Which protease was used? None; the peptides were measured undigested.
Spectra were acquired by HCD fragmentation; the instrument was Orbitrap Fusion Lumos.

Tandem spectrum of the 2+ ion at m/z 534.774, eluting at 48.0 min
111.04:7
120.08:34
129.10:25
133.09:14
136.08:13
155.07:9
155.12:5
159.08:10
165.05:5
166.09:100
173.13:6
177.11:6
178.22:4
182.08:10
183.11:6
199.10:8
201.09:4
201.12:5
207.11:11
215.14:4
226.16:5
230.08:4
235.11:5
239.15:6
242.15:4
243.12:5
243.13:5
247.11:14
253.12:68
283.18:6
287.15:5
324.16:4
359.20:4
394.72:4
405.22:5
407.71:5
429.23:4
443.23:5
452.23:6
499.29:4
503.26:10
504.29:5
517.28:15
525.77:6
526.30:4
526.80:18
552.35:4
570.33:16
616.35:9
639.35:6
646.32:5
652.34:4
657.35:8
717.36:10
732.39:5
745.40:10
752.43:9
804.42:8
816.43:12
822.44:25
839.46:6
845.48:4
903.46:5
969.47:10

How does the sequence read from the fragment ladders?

The 2+ precursor ion, m/z 534.774, has neutral mass 1067.533 Da.

Beginning at water plus a proton (19.018), read the y ions from the C-terminus:
y1 166.09: +147.07 = F
y2 253.12: +87.03 = S
y3 324.16: +71.04 = A
y ion 822.44: +498.28 = a gap, left open
y ion 969.47: +147.03 = M(+15.99)
MH+ - last y ion: 99.07 = V

b ladder, read from the N-terminal end, beginning with a proton (1.007):
b2 247.11: +246.10 = maybe M(+15.99) + V; order not shown
b4 503.26: +256.15 = maybe K + Q; order not shown
b5 616.35: +113.09 = L/I
b6 745.40: +129.05 = E
b7 816.43: +71.03 = A
b8 903.46: +87.03 = S
Whole peptide (MH+, less water) minus the last b ion: 147.07 = F

Sequence with mass gaps: VM[Oxidation][256.15]LEASF. Leu and Ile weigh the same, so both are written L.

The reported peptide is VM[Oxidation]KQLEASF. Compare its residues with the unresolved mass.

256.15 = KQ (calculated 256.154)
Peptide mass: 1067.532 Da (calculated).

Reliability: secure, 99%
Ion assignments:
y1	166.09
y2	253.12
y3	324.16
y7	822.44
y8	969.47
b2	247.11
b4	503.26
b5	616.35
b6	745.40
b7	816.43
b8	903.46
b8 2+	452.23
y2-H2O	235.11
y7-H2O	804.42
b2-CH4SO	183.11
b5-CH4SO	552.35
b7-CH4SO	752.43
b8-CH4SO	839.46
b8-H2O 2+	443.23
precursor-H2O 2+	525.77
int. AS	159.08
int. EA	201.09
int. LE-CO	215.14
int. QL	242.15
int. LE	243.13
int. KQLE	499.29
int. M[Oxidation]KQL	517.28
immonium F	120.08